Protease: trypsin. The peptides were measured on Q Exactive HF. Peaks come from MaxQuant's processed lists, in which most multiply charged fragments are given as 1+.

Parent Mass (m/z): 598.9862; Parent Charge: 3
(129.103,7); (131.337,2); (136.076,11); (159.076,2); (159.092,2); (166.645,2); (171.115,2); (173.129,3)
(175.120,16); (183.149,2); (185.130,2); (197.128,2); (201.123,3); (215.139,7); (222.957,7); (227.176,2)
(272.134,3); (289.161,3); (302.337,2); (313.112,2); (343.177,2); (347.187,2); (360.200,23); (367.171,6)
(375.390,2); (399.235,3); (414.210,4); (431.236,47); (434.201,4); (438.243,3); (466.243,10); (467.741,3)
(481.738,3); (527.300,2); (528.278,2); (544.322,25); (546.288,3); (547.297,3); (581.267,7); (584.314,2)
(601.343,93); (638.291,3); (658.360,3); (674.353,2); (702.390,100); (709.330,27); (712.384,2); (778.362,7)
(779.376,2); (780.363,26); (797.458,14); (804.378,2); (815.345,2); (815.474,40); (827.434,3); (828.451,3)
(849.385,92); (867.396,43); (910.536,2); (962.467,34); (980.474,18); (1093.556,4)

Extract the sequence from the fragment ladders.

Precursor at m/z 598.9862 and 3+, hence neutral mass 1793.937 Da.

y series read C-terminus first; origin at water plus a proton (19.018):
y1 175.120: +156.102 = R
y2 289.161: +114.041 = N
y3 360.200: +71.039 = A
y4 431.236: +71.036 = A
y5 544.322: +113.086 = L/I
y6 601.343: +57.021 = G
y7 702.390: +101.047 = T
y8 815.474: +113.084 = L/I
From the last y ion up to MH+: 979.47 = a gap (residues unknown)

Series: b; read from: N-terminus; start: a proton (1.007):
b 367.171: +366.164 = a gap (residues unknown)
b 466.243: +99.072 = V
b 581.267: +115.024 = D
b 638.291: +57.024 = G
b 709.330: +71.039 = A
b 780.363: +71.033 = A
b 867.396: +87.033 = S
b 980.474: +113.078 = L/I
b 1093.556: +113.082 = L/I

Combined: [366.164]VDGAASLLTGLAANR. These steps give only the mass of each gap. L = Leu or Ile.

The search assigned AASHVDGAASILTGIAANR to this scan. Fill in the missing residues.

AASH weighs 366.165, for the gap of 366.164.
Calculated mass 1793.938 Da; observed 1793.937 Da.

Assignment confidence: almost certain, 99%
Labelled peaks: int. AS 159.076 | int. GI 171.115 | int. SI-CO 173.129 | y1 175.120 | int. IA 185.130 | int. LT-H2O 197.128 | int. SI 201.123 | int. LT 215.139 | int. IL 227.176 | y2-NH3 272.134 | y2 289.161 | y3-NH3 343.177 | y3 360.200 | b4 367.171 | y8-H2O^2 399.235 | y4-NH3 414.210 | y4 431.236 | b10^2 434.201 | a5 438.243 | b5 466.243 | b11-H2O^2 481.738 | y5-NH3 527.300 | y5 544.322 | b6 581.267 | y6-NH3 584.314 | y6 601.343 | b7 638.291 | y7 702.390 | b8 709.330 | b9 780.363 | y8-H2O 797.458 | y8 815.474 | b10-H2O 849.385 | b10 867.396 | y9-H2O 910.536 | b11-H2O 962.467 | b11 980.474 | b12 1093.556